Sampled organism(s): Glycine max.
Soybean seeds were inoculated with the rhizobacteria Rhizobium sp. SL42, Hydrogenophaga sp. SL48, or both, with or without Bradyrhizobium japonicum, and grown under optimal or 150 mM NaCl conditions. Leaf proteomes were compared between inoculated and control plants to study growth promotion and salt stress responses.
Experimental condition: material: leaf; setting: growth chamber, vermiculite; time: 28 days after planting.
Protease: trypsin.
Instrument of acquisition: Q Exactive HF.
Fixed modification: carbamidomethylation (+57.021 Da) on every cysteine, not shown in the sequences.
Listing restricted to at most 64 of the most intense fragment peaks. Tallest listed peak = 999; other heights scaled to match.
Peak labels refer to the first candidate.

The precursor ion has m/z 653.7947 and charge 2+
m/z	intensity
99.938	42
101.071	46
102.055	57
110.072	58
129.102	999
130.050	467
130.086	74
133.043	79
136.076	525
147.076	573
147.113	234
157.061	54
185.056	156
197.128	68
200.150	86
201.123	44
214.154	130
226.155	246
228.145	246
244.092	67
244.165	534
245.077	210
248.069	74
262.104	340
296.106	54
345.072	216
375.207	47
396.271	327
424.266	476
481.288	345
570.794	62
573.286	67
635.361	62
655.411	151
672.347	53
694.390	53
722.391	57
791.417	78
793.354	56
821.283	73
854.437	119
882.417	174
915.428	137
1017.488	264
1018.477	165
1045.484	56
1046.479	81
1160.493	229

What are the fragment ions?
147.076 = y1 +Q, 262.104 = y2 +D, 228.145 = b2 +RA, 424.266 = b4 +PV, 481.288 = b5 +G, 635.361 = b7 +PG, 722.391 = b8 +S, 882.417 = b9 +C, 1045.484 = b10 +Y, 130.050 = y1-NH3, 244.092 = y2-H2O, 245.077 = y2-NH3, 200.150 = a2, 396.271 = a4, 1017.488 = a10, 197.128 = internal PV, 248.069 = internal SC, 101.071 = Imm-Q, 133.043 = Imm-C(cam), 136.076 = Imm-Y

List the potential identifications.
RAPVGPGSCYDQ (prob. 99%)

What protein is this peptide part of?
Beta-hexosaminidase (LOC100790700, I1JDS6), residues 544 to 555.

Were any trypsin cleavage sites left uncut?
1, namely after R1.

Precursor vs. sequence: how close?
With a calculated m/z of 653.7959, the error comes to -1.8 ppm.

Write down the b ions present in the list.
b2, b4, b5, b7, b8, b9 and b10.